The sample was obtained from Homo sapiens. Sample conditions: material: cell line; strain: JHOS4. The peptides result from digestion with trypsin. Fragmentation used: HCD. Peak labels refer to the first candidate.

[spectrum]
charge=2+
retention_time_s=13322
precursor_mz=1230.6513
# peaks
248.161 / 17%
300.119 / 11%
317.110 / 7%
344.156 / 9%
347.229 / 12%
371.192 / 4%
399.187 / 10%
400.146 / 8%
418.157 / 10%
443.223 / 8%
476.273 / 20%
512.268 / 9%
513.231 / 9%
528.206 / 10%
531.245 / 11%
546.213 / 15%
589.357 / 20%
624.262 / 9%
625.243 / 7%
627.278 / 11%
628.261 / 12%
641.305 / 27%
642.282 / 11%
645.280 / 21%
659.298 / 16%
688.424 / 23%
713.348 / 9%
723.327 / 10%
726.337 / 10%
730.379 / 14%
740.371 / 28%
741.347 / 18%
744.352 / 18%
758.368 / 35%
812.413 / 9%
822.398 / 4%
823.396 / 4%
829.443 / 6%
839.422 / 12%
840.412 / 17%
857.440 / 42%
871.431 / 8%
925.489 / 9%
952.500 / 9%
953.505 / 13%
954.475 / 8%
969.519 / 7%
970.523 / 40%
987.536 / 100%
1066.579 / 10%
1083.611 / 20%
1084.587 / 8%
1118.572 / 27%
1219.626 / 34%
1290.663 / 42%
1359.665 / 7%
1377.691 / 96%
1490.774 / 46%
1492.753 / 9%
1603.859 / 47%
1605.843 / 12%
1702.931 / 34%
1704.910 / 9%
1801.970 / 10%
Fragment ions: y9 987.536 | y13 1377.691 | y15 1603.859 | y14 1490.774 | y12 1290.663 | b8 857.440 | b9 970.523 | b7 758.368 | y11 1219.626 | y16 1702.931 | y10 1118.572 | y6 688.424 | y4 476.273 | b10 1083.611 | y5 589.357 | b7-NH3 741.347 | b8-NH3 840.412 | y2 248.161 | b6 659.298 | a7 730.379 | b9-NH3 953.505 | y3 347.229 | b8-H2O 839.422 | internal PSD 300.119 | b6-NH3 642.282 | b5 531.245 | b10-NH3 1066.579 | internal N[+0.9840]SNT 418.157 | internal PSDV 399.187 | b9-H2O 952.500 | b5-H2O 513.231 | internal NTQ 344.156 | internal PSDVL 512.268 | internal NTQV 443.223 | y9-H2O 969.519 | internal N[+0.9840]SN 317.110 | a8 829.443
Sequences that fit:
- LN[+0.9840]SNTQVVLLSATMPSDVLEVTK (confidence 60%)
- LNSN[+0.9840]TQVVLLSATMPSDVLEVTK (confidence 35%)
Protein: Eukaryotic initiation factor 4A-I (EIF4A1, P60842)
Precursor neutral mass: 2459.288 Da